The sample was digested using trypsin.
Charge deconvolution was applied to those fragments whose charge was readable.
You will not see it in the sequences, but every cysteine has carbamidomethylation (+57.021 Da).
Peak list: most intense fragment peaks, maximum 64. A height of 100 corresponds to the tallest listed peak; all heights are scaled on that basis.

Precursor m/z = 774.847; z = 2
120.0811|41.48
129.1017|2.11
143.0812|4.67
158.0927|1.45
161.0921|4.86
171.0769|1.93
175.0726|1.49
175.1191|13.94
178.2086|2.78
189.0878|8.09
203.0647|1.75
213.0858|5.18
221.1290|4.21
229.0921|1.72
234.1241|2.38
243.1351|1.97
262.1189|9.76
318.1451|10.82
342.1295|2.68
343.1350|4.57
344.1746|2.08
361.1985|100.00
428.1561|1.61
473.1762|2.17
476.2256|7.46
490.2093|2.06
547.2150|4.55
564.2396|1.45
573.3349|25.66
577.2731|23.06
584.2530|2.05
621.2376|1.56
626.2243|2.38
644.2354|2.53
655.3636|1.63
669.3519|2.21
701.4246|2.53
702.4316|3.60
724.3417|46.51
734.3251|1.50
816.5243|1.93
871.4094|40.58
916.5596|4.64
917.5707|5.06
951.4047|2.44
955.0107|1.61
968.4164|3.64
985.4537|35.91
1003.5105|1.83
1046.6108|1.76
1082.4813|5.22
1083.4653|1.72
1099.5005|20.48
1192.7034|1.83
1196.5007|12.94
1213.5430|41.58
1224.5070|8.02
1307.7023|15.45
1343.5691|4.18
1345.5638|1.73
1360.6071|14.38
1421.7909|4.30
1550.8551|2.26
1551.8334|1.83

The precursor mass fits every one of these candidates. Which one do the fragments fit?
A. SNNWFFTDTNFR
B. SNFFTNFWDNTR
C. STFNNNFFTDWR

C, that is, STFNNNFFTDWR.

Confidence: high
Fragment ions:
imm(F) 120.0811
y1-NH3+ 158.0927
a2+ 161.0921
b2-H2O+ 171.0769
y1+ 175.1191
b2+ 189.0878
int. NN 229.0921
int. FN-CO 234.1241
int. FN 262.1189
b3-H2O+ 318.1451
int. NNN 343.1350
y2-NH3+ 344.1746
y2+ 361.1985
y3+ 476.2256
b5-NH3+ 547.2150
b5+ 564.2396
y4+ 577.2731
y5+ 724.3417
y6+ 871.4094
y7+ 985.4537
y8+ 1099.5005
y9+ 1213.5430
y10-NH3+ 1343.5691
y10+ 1360.6071